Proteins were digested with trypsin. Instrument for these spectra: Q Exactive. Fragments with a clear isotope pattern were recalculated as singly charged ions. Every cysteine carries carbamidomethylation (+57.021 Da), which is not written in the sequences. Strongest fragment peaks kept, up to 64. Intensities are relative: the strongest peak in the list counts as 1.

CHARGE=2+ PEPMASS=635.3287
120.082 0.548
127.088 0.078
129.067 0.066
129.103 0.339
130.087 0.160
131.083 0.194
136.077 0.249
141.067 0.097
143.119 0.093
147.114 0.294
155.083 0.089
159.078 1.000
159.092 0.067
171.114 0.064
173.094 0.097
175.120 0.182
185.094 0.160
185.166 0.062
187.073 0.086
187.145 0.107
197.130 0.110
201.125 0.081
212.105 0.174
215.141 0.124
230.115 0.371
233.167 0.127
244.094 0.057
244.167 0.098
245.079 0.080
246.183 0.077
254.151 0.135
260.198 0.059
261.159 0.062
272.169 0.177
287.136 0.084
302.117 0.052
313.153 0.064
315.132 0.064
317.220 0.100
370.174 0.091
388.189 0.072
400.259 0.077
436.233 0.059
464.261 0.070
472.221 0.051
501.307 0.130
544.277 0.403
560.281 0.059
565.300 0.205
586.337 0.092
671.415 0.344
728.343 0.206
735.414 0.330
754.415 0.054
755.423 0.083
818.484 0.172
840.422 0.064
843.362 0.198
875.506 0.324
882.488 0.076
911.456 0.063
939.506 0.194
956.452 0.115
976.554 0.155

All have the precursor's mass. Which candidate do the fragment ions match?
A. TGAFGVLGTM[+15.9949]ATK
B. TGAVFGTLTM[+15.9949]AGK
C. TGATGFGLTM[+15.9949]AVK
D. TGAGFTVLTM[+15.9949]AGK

It is C, TGATGFGLTM[+15.9949]AVK. Matched b and y ions per candidate: 3 for A, 3 for B, 10 for C and 5 for D.

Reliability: 99%
Annotation:
159.08: b_2
120.08: imm F
230.12: b_3
671.42: y_7-64
129.10: y_1-18
735.41: y_7
875.51: y_9-64
147.11: y_1
131.08: a_2
939.51: y_9
212.11: b_3-18
818.48: y_8-64
130.09: y_1-17
976.55: y_10-64
501.31: y_5-64
215.14: int LT
197.13: int LT-18
187.15: int LT-28
317.22: y_3
173.09: int AT
141.07: b_2-18
143.12: int GL-28
370.17: b_5-18
155.08: int AT-18
287.14: int GATG
246.18: y_2
400.26: y_4-64
882.49: y_8
388.19: b_5
464.26: y_4
129.07: int GA
171.11: int GL
313.15: b_4-18